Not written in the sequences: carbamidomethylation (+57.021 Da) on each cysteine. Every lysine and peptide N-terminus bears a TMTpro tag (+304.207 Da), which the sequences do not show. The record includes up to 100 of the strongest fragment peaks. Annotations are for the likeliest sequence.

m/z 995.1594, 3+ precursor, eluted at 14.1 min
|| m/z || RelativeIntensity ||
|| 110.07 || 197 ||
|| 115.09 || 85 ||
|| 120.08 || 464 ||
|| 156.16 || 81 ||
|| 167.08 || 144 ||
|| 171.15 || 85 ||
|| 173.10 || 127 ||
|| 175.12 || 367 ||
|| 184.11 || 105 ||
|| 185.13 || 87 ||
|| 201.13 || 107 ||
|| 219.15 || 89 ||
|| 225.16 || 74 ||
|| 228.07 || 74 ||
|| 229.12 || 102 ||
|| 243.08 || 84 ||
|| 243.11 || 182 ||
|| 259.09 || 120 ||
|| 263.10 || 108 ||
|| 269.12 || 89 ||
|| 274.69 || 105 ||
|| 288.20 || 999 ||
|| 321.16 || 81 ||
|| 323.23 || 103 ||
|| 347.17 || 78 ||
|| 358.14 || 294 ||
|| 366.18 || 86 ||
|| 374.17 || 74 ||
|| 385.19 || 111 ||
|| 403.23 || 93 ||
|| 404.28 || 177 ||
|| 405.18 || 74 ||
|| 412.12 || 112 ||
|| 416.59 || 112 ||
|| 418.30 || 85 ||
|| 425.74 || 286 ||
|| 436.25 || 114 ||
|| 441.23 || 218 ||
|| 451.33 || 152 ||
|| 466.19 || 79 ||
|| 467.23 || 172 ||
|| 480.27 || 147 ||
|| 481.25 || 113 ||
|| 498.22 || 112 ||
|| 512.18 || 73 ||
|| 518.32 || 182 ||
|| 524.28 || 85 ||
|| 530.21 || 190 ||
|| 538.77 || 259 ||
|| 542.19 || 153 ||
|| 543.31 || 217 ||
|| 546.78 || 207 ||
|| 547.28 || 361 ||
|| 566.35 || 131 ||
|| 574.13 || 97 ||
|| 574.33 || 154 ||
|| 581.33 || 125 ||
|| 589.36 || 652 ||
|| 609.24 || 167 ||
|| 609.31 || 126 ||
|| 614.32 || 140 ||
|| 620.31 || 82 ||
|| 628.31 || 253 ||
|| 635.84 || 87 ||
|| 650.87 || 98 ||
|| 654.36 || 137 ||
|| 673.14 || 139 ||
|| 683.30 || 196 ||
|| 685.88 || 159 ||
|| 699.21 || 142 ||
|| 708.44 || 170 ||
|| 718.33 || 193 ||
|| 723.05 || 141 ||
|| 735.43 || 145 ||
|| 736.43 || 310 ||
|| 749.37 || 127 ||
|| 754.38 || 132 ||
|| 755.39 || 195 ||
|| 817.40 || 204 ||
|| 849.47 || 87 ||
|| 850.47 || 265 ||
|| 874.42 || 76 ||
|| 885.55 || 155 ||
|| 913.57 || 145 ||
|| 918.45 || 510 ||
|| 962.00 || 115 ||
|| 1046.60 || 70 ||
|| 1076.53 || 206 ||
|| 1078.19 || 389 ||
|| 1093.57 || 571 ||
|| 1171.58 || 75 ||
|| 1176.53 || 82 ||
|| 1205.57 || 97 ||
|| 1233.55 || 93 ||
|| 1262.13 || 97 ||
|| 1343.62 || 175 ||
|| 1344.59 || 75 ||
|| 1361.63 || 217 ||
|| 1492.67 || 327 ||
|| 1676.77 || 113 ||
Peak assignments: imm(F) 120.08; y1 175.12; y2 288.20; int(NQD) 358.14; y3 403.23; b1 404.28; b2 518.32; b3 589.36; y6 718.33; b4 736.43; y7 817.40; b5 850.47; y8 918.45; b7-NH3 1076.53; b7 1093.57; y10 1176.53; y11 1233.55; y12-H2O 1343.62; y12-NH3 1344.59; y12 1361.63; y13 1492.67; y15 1676.77
Likeliest peptide: VNAFNQDITALMQGEETVGEEDIR - confident
Modifications: only the fixed ones | Formula: C120[13C]7H204N32[15N]2O46S | Calculated monoisotopic mass: 2982.4565 Da | Precursor mass error: -0.1 ppm | Bonds covered: 17 of 23 | Protein: Interferon-induced GTP-binding protein Mx1 (MX1, P20591) | Residues: 379-402 | Taxon: Homo sapiens | Observed mass: 2982.456 Da | Residues whose order the peaks leave open: Q6-D7, I8-T9, A10-L11, G19-E21

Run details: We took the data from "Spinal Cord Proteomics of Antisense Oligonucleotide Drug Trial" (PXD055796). The sample originates from Homo sapiens. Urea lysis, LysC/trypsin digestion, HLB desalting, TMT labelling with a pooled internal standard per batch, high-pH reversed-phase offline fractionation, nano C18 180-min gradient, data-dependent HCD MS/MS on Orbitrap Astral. Conditions of this sample: run type: fraction series; material: spinal cord tissue; extract: high-pH reversed-phase peptide fraction; fraction: 62. Digestion enzyme: trypsin. Precursors were fragmented using HCD; instrument: Orbitrap Astral.